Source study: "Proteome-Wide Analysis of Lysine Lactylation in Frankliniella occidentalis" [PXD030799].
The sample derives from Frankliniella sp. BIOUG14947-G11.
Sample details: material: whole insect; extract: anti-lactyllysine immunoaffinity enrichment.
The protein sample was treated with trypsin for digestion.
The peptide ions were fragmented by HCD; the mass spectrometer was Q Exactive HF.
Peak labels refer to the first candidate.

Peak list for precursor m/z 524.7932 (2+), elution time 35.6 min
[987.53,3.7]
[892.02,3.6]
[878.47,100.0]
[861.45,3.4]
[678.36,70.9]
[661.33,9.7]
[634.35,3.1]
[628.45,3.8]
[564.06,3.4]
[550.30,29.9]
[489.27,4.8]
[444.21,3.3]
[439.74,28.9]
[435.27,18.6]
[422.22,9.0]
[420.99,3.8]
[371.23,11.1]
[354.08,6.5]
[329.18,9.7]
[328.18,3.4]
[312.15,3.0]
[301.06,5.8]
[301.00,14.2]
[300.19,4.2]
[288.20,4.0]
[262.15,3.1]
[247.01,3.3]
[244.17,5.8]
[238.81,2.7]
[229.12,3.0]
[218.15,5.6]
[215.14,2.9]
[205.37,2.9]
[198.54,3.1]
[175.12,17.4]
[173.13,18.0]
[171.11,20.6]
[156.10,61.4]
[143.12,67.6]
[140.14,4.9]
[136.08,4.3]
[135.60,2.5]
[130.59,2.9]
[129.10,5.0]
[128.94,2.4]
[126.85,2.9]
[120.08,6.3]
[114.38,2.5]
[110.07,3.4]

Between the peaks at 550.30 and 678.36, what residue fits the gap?
Peak-to-peak difference 128.06; matches glutamine (Q), residue mass 128.06.

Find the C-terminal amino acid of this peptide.
Arginine (R).

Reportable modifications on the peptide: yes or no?
Yes, report lactylation on K3.

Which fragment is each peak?
y1+: 175.12
y2+: 288.20
y3+: 435.27
y4+: 550.30
y5+: 678.36
y6+: 878.47
y6++: 439.74
y7++: 489.27
b2+: 171.11
b3+: 371.23
y5-NH3+: 661.33
y6-NH3+: 861.45
a2+: 143.12
internal VK[+72.0211]: 300.19
internal K[+72.0211]Q: 329.18
internal K[+72.0211]QD: 444.21
immonium F: 120.08

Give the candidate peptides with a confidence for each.
AVK[+72.0211]QDFIR
How sure: high, 90%

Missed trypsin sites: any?
Zero.